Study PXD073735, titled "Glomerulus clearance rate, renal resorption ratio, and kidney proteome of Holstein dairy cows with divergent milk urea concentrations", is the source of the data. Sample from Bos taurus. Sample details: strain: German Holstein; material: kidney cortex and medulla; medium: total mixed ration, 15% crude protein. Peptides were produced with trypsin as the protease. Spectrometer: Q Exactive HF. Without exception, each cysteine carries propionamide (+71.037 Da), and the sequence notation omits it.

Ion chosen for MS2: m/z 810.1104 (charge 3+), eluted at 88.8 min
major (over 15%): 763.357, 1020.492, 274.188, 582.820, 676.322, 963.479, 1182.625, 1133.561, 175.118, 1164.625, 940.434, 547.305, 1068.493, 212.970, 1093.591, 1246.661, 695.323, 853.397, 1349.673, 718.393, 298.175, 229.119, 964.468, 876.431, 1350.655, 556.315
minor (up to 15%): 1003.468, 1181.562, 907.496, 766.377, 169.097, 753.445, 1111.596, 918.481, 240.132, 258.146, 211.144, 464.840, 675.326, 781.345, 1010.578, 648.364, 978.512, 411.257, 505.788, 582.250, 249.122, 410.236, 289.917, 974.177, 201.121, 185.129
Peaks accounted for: 175.118 -> y1, 185.129 -> AI internal, 201.121 -> SL internal, 211.144 -> PL internal, 240.132 -> LGS-H2O internal, 258.146 -> LGS internal, 274.188 -> y2, 298.175 -> b3, 411.257 -> b4, 676.322 -> y6, 753.445 -> b7, 763.357 -> y7, 876.431 -> y8, 963.479 -> y9, 1003.468 -> y10-NH3, 1010.578 -> b9, 1020.492 -> y10, 1093.591 -> b10-H2O, 1111.596 -> b10, 1133.561 -> y11, 1164.625 -> b11-H2O, 1246.661 -> y12
Plausible peptides:
  SPLLTQLWATAILGSLSGTEDVR (confidence 99%)
Modified residues: none
Elemental formula: C108H178N28O35
Matched intensity: 55%
Protein match: B-box and SPRY domain containing (BSPRY, F1MKU3)
Neutral mass: 2427.309 Da